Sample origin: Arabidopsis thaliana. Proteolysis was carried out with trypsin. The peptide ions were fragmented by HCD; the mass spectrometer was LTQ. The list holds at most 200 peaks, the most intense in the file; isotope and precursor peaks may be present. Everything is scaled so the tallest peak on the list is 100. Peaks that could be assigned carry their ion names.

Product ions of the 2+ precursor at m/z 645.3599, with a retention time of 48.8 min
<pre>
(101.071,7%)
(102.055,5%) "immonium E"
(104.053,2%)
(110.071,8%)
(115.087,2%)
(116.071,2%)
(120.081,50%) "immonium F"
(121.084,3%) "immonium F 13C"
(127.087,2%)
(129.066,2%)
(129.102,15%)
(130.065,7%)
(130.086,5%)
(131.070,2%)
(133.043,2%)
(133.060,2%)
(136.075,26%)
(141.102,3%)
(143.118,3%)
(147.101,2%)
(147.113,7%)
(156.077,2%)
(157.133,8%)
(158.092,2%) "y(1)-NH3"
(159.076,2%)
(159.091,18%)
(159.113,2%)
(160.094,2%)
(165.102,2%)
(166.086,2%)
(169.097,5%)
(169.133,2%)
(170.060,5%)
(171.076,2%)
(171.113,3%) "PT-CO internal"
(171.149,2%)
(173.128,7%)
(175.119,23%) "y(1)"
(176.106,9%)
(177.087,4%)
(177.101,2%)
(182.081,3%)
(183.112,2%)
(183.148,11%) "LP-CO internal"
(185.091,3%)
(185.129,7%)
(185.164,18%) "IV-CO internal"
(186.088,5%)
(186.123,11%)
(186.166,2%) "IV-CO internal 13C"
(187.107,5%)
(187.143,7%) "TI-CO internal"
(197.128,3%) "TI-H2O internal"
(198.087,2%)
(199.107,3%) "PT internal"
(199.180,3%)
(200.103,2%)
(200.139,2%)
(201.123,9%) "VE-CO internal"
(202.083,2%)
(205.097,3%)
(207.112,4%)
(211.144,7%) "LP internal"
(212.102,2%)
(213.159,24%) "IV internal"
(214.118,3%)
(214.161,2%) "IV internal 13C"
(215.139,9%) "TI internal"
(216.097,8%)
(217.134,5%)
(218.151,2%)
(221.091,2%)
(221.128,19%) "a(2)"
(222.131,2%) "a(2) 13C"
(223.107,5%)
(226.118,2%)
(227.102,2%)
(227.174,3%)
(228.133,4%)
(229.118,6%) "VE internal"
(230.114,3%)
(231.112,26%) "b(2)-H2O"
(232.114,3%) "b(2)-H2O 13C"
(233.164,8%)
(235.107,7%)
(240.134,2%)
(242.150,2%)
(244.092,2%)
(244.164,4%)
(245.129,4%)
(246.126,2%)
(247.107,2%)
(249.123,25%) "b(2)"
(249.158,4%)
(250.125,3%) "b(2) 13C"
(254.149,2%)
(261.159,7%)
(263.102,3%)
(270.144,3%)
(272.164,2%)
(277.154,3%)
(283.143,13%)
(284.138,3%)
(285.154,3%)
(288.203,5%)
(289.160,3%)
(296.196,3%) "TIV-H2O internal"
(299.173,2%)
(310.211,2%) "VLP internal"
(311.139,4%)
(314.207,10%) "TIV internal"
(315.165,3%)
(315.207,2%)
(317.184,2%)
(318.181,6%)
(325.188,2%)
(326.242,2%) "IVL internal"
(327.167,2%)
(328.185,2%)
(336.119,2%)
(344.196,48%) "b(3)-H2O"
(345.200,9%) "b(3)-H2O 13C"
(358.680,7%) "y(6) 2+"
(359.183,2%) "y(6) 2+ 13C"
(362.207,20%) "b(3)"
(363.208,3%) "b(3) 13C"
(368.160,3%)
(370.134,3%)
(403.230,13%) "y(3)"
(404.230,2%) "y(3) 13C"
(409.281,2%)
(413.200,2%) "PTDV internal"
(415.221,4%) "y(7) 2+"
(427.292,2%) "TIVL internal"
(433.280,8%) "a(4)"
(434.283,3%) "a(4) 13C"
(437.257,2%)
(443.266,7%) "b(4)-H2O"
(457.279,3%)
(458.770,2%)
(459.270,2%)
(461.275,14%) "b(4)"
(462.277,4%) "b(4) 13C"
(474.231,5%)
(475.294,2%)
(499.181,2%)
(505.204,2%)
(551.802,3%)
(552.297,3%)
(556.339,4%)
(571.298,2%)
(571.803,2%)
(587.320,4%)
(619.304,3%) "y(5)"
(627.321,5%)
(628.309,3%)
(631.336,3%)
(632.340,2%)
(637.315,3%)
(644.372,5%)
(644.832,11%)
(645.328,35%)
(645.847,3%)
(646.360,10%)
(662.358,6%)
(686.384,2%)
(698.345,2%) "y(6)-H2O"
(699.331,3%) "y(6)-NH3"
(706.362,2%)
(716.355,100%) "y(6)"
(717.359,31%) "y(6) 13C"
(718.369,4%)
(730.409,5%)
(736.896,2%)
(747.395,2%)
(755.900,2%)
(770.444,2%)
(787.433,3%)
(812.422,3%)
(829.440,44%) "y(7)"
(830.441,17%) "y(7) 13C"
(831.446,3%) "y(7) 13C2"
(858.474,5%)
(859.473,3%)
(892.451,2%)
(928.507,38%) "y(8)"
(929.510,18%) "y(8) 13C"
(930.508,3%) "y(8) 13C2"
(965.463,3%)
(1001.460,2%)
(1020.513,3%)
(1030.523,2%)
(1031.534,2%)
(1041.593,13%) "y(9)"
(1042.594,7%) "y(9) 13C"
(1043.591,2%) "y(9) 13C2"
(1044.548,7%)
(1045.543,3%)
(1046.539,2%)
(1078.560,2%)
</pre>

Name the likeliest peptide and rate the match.
FTIVLPTDVER, 0.99

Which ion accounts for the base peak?
The peak at m/z 716.355 is assigned to y(6), which represents the last 6 residues (PTDVER), charge 1+.

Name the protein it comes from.
(thale cress) hypothetical protein (AT9943_LOCUS20275, A0A7G2FAW0), residues 554 to 564 (shared; other genes: 4).

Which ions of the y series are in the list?
y1, y3, y5, y6, y7, y8 and y9.